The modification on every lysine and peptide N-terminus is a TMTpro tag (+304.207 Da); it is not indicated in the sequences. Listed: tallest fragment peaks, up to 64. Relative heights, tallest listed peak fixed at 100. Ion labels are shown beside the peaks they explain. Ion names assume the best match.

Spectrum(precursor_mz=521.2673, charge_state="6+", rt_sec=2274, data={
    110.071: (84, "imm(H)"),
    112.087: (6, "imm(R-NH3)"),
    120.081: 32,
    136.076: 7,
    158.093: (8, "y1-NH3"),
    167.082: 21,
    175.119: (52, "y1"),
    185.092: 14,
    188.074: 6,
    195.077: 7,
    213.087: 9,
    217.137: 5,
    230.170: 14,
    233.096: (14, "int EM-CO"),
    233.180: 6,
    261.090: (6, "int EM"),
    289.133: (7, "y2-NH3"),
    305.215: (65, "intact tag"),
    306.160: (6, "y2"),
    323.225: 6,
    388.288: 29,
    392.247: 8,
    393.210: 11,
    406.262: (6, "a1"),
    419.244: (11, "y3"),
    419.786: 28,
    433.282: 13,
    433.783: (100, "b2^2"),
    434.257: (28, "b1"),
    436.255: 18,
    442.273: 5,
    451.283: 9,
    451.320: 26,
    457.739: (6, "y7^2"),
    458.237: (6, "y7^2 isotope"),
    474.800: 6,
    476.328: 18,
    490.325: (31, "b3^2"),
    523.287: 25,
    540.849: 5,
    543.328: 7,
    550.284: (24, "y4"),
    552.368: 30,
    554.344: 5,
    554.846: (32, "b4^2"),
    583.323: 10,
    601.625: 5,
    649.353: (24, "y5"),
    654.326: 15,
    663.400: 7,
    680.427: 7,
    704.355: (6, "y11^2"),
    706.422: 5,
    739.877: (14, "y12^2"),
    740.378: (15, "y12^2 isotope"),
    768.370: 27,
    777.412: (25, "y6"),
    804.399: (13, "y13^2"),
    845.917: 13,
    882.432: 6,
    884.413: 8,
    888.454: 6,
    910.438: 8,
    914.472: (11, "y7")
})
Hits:
1) EKLEMEM[+15.9949]EAARHEHQVMLMR (confidence 0.55)
2) EKLEM[+15.9949]EMEAARHEHQVMLMR (confidence 0.40)
These differ only in where the modification sits.
Precursor neutral mass: 3121.560 Da

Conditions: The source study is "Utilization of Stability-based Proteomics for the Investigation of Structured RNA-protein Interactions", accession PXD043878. This sample is of Homo sapiens origin. Sample conditions: strain: LNCaP; material: nuclear lysate. enzyme=trypsin. The peptide ions were fragmented by HCD; the mass spectrometer was Orbitrap Exploris 480.